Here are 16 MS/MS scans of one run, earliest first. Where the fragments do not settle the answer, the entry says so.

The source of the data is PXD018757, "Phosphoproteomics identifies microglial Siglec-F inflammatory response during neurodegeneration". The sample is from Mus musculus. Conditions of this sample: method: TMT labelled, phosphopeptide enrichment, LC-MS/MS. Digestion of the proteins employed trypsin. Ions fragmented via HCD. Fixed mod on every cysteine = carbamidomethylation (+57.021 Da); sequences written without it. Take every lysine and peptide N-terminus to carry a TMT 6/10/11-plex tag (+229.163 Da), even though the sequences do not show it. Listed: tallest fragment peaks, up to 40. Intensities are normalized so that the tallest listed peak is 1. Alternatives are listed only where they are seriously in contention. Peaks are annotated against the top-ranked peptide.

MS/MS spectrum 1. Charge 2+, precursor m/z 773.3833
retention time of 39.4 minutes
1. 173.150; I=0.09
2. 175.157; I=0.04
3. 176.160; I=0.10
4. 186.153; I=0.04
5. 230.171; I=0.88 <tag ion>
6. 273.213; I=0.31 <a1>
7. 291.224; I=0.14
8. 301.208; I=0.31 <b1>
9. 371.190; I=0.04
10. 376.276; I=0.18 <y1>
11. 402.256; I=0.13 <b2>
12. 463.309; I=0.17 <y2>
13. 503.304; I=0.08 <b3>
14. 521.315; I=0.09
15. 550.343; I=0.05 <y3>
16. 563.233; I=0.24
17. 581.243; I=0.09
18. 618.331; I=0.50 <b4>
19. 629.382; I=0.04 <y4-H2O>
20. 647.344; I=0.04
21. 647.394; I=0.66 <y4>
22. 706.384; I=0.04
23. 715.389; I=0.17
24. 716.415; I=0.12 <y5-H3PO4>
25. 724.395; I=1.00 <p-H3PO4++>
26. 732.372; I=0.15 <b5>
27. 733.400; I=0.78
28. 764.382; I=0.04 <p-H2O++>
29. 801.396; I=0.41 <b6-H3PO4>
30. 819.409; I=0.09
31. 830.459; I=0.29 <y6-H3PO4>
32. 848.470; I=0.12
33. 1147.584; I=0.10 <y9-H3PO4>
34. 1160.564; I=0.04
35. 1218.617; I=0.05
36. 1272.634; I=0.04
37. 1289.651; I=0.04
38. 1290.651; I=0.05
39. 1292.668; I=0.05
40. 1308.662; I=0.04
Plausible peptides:
  ATTDNS[+79.9663]PSSK	0.99
Modified residues: phosphorylation on S6; Theoretical neutral mass: 1544.7489 Da; Backbone bonds with an ion: 9 of 9; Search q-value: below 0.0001; Observed mass: 1544.752 Da

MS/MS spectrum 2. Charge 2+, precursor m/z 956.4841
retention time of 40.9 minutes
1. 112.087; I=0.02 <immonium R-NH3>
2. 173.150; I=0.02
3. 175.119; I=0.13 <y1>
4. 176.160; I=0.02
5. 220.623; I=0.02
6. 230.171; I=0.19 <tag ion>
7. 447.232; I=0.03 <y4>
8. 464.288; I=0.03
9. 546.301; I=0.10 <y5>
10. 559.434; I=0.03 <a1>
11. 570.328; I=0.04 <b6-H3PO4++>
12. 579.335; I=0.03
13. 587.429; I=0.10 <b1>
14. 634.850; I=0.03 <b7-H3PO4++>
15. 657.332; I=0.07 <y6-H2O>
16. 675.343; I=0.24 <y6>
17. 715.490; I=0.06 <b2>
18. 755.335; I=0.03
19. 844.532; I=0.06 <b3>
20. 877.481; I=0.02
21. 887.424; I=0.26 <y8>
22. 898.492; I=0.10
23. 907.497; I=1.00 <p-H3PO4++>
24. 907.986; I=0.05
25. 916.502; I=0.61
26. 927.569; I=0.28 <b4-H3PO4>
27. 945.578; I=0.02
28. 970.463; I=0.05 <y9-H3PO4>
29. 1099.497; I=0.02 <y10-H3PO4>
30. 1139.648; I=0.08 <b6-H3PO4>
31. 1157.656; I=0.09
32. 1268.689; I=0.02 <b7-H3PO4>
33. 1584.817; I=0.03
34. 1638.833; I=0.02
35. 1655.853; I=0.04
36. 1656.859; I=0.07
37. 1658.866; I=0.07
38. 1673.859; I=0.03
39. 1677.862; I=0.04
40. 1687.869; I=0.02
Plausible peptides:
  KQET[+79.9663]PDEVGSQR	0.99
Modified residues: phosphorylation on T4; Theoretical neutral mass: 1910.9505 Da; Backbone bonds with an ion: 8 of 11; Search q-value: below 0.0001; Observed mass: 1910.954 Da

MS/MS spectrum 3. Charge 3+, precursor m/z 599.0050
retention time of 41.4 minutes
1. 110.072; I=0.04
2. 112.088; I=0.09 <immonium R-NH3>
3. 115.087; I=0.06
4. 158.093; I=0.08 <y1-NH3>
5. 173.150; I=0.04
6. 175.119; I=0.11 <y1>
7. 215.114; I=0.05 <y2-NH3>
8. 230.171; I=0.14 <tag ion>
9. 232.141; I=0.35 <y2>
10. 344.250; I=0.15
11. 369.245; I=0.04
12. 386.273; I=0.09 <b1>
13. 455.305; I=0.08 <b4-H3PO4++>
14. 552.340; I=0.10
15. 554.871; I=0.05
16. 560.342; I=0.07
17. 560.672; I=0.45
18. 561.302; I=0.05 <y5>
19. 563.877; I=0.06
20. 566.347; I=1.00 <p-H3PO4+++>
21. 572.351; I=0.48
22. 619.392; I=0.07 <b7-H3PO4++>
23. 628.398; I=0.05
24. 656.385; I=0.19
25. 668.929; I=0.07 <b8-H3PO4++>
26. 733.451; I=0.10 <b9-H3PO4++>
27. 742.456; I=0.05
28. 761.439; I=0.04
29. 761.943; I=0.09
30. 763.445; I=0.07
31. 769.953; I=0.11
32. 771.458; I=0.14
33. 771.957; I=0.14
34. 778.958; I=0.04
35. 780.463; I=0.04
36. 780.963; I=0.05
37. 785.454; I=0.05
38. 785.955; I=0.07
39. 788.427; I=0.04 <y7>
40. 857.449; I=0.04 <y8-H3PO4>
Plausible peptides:
  RPKS[+79.9663]NITVEGR	0.99
Modified residues: phosphorylation on S4; Theoretical neutral mass: 1793.9919 Da; Backbone bonds with an ion: 5 of 10; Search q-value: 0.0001; Observed mass: 1793.993 Da

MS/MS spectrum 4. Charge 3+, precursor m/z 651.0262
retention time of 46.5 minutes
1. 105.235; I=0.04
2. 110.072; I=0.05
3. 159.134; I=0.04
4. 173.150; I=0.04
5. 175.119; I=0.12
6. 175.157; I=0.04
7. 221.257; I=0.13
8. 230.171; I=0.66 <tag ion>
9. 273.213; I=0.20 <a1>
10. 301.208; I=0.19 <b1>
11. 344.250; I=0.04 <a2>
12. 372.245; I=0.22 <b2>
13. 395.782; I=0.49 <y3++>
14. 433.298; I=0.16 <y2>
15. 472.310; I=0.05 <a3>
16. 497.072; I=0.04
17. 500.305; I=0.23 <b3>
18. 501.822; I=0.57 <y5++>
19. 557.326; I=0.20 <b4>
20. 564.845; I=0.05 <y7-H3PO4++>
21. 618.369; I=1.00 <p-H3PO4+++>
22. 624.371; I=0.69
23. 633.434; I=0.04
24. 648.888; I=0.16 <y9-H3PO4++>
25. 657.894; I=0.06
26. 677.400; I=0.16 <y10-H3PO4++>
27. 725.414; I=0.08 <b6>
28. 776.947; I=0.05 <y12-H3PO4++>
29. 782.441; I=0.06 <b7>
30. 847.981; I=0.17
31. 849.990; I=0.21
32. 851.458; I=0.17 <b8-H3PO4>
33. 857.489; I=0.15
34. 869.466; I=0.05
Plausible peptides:
  AAQGPAGS[+79.9663]PDKGK	0.99
Modified residues: phosphorylation on S8; Theoretical neutral mass: 1950.0544 Da; Backbone bonds with an ion: 9 of 12; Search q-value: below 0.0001; Observed mass: 1950.057 Da

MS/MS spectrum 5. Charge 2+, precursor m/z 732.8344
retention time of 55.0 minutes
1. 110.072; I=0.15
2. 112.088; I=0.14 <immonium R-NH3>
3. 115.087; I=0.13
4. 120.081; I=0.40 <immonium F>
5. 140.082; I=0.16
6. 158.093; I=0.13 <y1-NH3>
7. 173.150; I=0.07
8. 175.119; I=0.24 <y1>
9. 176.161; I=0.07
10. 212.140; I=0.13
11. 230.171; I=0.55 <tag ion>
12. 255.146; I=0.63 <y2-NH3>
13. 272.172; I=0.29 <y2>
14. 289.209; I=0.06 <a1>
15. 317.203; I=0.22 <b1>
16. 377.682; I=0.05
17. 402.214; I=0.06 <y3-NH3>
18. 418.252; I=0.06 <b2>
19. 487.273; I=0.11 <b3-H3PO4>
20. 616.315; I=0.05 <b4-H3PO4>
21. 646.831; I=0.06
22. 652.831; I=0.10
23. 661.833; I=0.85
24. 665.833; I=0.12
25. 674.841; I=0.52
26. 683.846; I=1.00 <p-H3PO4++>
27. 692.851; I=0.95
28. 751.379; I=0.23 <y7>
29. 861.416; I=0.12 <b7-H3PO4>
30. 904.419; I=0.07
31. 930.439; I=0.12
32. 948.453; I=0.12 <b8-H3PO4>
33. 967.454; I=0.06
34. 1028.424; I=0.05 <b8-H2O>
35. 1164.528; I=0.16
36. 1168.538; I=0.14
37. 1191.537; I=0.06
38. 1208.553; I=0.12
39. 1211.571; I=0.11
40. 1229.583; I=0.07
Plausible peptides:
  STS[+79.9663]ESSASFPR	0.80
  ST[+79.9663]SESSASFPR	0.20
Observed mass: 1463.654 Da

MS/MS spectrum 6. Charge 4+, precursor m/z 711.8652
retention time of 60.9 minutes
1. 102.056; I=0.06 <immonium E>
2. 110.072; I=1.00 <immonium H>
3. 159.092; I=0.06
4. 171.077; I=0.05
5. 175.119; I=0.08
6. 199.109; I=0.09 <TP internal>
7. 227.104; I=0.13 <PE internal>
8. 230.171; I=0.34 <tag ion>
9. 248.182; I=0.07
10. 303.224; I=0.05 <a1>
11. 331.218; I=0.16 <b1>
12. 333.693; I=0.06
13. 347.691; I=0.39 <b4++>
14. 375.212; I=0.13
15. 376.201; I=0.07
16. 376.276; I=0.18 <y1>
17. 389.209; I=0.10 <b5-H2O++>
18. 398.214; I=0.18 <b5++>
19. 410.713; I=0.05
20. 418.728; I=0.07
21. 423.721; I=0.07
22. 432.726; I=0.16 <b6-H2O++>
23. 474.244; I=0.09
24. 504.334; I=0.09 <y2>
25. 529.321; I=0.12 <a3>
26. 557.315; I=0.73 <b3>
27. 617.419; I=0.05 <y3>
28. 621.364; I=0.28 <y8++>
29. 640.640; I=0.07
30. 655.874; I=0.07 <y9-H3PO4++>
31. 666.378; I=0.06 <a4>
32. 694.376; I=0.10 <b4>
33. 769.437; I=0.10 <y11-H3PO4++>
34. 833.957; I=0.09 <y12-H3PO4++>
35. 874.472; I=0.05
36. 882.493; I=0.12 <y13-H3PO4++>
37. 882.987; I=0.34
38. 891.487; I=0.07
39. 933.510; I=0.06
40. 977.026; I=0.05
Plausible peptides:
  TPEHTSTPELNS[+79.9663]PQRENLQK	0.90
Modified residues: phosphorylation on S12; Theoretical neutral mass: 2843.4220 Da; Backbone bonds with an ion: 8 of 19; Observed mass: 2843.432 Da

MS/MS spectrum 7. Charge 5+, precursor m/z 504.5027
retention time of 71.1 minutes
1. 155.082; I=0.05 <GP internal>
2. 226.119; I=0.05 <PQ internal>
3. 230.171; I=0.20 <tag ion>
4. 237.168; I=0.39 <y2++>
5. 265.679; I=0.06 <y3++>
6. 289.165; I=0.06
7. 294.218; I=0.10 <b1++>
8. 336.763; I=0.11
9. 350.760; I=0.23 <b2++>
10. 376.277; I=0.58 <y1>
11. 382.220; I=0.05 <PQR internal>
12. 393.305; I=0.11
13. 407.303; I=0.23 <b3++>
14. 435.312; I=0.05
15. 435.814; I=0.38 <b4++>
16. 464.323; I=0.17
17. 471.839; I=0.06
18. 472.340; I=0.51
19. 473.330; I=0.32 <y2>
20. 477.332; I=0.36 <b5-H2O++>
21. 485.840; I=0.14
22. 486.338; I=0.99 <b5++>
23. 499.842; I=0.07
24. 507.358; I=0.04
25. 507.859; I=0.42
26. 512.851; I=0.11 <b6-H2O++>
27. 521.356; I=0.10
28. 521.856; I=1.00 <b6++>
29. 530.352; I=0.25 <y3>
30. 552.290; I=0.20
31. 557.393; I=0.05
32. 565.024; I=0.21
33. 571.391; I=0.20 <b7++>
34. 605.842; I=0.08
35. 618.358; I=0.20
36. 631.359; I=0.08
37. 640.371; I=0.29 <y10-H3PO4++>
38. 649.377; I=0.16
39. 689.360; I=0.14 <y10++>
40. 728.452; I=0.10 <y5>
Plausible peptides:
  KLIGTAVPQRTS[+79.9663]PTGPK	0.75
  KLIGTAVPQRT[+79.9663]SPTGPK	0.20
Observed mass: 2517.477 Da

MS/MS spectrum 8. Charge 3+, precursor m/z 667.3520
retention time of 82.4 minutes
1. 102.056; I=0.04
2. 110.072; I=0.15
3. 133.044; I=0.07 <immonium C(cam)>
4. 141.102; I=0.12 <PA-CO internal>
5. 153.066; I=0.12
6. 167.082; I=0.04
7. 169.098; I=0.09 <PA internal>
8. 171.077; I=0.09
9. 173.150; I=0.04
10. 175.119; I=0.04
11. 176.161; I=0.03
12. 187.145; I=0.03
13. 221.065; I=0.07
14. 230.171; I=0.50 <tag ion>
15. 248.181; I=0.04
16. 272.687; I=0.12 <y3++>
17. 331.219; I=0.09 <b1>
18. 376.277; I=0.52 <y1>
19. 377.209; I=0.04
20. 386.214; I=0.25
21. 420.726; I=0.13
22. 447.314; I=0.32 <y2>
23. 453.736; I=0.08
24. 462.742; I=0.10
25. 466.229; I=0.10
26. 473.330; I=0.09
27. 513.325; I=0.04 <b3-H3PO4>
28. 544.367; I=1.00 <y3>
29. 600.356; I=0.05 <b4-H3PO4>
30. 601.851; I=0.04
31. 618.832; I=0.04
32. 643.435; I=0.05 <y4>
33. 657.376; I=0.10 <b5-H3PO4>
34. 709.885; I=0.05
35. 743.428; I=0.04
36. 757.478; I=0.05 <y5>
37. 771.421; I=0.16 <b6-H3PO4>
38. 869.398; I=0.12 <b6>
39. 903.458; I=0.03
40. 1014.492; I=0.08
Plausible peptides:
  TLS[+79.9663]SGNCTLNVPAK	0.70
  TLSS[+79.9663]GNCTLNVPAK	0.30
Observed mass: 1999.034 Da

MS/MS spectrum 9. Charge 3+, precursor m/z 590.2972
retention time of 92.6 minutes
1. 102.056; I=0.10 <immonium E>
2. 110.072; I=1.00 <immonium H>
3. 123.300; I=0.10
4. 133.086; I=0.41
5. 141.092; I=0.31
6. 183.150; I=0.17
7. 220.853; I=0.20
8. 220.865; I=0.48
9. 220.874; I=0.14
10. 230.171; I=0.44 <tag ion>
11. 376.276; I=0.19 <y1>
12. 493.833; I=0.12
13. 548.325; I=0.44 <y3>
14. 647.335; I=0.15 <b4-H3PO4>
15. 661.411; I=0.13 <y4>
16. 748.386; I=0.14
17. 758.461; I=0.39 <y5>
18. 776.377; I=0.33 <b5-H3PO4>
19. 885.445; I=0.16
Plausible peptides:
  YGS[+79.9663]QEHPIGDK	0.98
Modified residues: phosphorylation on S3; Theoretical neutral mass: 1767.8599 Da; Backbone bonds with an ion: 4 of 10; Observed mass: 1767.870 Da

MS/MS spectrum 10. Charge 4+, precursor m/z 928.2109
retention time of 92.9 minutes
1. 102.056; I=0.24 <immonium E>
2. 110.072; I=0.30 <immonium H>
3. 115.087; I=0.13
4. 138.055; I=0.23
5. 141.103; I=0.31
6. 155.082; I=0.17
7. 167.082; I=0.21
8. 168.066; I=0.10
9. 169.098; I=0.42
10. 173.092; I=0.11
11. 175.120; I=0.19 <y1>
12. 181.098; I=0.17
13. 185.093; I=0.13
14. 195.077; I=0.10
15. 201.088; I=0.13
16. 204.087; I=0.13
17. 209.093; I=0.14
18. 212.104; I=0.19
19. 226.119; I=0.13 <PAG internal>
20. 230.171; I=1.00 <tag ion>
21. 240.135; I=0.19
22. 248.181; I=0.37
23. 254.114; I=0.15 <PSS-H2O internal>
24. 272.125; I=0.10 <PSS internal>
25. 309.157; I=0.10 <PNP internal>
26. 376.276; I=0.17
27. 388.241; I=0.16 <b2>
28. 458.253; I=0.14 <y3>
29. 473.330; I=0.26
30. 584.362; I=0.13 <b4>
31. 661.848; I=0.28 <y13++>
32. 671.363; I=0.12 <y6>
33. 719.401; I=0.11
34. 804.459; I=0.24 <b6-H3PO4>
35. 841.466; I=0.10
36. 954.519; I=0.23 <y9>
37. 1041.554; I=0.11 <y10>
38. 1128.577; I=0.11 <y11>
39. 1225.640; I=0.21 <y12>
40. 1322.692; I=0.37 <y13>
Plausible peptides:
  GTPVHT[+79.9663]PKES[+79.9663]PAGTPNPTPPSSPSVGGVPWR	0.35
  GTPVHT[+79.9663]PKESPAGT[+79.9663]PNPTPPSSPSVGGVPWR	0.20
  GTPVHT[+79.9663]PKESPAGTPNPT[+79.9663]PPSSPSVGGVPWR	0.15
  GTPVHTPKES[+79.9663]PAGT[+79.9663]PNPTPPSSPSVGGVPWR	0.05
Observed mass: 3708.814 Da

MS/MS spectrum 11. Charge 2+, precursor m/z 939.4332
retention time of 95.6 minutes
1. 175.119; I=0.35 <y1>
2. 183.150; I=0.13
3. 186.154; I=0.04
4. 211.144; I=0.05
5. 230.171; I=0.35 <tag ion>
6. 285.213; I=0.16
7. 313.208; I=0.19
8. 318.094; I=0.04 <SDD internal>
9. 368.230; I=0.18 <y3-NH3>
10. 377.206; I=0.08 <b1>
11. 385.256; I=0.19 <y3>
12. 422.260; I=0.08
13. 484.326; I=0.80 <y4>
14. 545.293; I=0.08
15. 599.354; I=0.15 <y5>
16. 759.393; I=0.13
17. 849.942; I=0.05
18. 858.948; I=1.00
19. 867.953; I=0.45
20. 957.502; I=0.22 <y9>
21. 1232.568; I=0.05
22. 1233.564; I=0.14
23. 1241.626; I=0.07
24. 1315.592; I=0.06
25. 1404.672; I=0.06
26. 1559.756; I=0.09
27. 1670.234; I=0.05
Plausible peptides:
  M[+15.9949]YS[+79.9663]VDGVSDDVPIR	0.70
  M[+15.9949]Y[+79.9663]SVDGVSDDVPIR	0.20
Observed mass: 1876.852 Da

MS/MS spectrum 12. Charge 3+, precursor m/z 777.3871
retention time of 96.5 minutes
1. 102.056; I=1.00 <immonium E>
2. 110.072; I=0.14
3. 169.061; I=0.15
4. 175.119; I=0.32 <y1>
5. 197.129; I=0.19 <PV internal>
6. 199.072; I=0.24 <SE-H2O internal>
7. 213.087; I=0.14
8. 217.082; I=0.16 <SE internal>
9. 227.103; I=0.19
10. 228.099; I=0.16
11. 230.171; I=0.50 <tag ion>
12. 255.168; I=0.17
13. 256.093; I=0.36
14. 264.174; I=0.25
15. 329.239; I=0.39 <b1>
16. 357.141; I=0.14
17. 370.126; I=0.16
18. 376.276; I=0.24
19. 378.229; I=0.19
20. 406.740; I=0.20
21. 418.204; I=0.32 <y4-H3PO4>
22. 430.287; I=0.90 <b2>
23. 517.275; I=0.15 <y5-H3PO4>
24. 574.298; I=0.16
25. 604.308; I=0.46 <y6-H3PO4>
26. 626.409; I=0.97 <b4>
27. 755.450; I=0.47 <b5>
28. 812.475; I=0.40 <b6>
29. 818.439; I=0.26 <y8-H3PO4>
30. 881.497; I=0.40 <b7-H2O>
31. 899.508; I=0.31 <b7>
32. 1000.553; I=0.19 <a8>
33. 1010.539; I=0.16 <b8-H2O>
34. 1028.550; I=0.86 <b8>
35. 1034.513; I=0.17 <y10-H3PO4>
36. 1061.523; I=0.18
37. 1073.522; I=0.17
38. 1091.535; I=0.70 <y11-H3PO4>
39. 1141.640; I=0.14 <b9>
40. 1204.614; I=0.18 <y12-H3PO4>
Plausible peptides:
  VTPVEGSEIGSETLSVSSS[+79.9663]R	0.40
  VTPVEGSEIGSETLSVS[+79.9663]SSR	0.30
  VTPVEGSEIGSETLSVSS[+79.9663]SR	0.25
Observed mass: 2329.139 Da

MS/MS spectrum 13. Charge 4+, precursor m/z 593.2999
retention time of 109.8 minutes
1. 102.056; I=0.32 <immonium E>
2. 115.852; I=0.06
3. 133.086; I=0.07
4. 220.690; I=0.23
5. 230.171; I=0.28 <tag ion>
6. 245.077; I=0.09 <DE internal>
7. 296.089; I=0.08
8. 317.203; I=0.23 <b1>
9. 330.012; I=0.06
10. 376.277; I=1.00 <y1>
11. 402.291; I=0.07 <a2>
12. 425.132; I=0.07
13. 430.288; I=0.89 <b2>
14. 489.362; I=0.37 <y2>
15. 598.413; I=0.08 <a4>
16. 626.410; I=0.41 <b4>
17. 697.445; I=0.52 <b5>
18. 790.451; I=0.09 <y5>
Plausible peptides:
  SLPVALES[+79.9663]DEETGDELK	0.65
  SLPVALESDEET[+79.9663]GDELK	0.25
Observed mass: 2369.170 Da

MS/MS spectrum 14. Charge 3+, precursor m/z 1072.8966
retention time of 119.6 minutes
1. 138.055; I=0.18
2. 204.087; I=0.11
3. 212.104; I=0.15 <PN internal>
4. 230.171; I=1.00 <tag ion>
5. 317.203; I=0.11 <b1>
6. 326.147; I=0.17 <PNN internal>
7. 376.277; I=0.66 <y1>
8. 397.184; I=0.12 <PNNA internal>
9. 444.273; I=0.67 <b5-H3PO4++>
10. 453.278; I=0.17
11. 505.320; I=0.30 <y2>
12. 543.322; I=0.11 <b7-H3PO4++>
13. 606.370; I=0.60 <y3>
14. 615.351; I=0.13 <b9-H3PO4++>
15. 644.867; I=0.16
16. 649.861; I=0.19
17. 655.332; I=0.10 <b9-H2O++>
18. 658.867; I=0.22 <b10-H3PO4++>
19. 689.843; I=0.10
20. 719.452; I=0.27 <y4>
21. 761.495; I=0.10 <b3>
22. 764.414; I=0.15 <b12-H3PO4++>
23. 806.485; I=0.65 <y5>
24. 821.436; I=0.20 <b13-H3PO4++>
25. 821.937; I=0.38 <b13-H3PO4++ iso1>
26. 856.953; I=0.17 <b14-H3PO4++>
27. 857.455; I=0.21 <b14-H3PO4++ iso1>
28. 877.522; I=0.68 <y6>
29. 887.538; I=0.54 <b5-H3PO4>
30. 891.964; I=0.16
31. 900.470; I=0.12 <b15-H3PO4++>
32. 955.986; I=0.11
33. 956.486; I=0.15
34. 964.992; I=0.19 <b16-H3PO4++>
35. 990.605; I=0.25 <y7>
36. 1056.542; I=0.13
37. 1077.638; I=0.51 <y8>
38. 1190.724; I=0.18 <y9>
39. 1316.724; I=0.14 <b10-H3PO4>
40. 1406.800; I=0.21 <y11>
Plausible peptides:
  SSKGS[+79.9663]PTGSSPNNASELSLASLTEK	0.90
Modified residues: phosphorylation on S5; Theoretical neutral mass: 3215.6531 Da; Backbone bonds with an ion: 12 of 24; Observed mass: 3215.668 Da

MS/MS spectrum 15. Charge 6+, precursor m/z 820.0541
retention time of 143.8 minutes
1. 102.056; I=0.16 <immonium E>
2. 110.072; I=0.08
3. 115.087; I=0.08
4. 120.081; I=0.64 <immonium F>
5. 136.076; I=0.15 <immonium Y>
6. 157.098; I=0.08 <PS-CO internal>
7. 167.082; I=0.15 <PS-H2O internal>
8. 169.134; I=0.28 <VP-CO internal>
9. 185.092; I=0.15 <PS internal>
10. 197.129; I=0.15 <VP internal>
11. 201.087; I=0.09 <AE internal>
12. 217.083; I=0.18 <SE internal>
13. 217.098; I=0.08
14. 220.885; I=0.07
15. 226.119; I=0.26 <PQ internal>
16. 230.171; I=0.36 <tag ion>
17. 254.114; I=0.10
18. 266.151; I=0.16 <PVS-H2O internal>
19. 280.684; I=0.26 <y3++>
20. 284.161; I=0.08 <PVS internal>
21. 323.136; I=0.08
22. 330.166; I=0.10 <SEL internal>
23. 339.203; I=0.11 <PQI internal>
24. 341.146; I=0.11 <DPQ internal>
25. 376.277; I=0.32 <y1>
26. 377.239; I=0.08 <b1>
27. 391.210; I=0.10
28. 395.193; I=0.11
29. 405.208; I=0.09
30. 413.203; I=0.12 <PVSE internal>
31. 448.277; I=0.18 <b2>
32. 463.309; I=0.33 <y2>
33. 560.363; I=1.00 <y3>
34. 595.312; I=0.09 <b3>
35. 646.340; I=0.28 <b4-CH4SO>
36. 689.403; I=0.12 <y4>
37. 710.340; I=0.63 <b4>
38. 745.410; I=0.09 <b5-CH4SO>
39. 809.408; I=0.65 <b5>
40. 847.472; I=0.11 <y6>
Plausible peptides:
  FAM[+15.9949]DVPVSELAETDENSDPQIIS[+79.9663]PYENVPSSSFFSAEPSK	0.25
  FAM[+15.9949]DVPVS[+79.9663]ELAETDENSDPQIISPYENVPSSSFFSAEPSK	0.15
  FAM[+15.9949]DVPVSELAETDENSDPQIISPYENVPSSS[+79.9663]FFSAEPSK	0.10
  FAM[+15.9949]DVPVSELAETDENSDPQIISPYENVPS[+79.9663]SSFFSAEPSK	0.10
Observed mass: 4914.281 Da

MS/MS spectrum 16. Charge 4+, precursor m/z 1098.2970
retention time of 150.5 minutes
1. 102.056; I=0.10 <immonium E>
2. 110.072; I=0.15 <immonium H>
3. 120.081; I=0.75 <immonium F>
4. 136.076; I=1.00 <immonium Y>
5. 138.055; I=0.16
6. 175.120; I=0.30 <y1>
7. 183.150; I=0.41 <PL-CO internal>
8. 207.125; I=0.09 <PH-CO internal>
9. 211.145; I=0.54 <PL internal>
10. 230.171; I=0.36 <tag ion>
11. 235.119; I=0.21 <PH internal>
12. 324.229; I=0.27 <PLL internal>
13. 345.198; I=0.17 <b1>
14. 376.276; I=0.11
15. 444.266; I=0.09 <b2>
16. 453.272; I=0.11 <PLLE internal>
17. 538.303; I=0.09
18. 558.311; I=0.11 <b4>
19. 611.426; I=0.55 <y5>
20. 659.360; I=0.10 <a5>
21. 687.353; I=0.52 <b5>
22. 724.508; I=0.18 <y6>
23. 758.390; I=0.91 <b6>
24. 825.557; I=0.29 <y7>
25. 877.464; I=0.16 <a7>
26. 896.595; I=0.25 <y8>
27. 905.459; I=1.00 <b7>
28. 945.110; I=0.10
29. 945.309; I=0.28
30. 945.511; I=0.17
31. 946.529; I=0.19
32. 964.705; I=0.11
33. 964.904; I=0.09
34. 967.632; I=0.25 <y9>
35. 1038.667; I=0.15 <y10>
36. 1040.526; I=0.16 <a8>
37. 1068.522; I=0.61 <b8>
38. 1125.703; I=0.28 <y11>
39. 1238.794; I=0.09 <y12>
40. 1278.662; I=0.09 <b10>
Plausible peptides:
  DVGGEAFYPLLEDDQSNLPHSNS[+79.9663]NNELSAAATLPLIIR	0.30
  DVGGEAFYPLLEDDQSNLPHS[+79.9663]NSNNELSAAATLPLIIR	0.30
  DVGGEAFYPLLEDDQS[+79.9663]NLPHSNSNNELSAAATLPLIIR	0.30
Observed mass: 4389.159 Da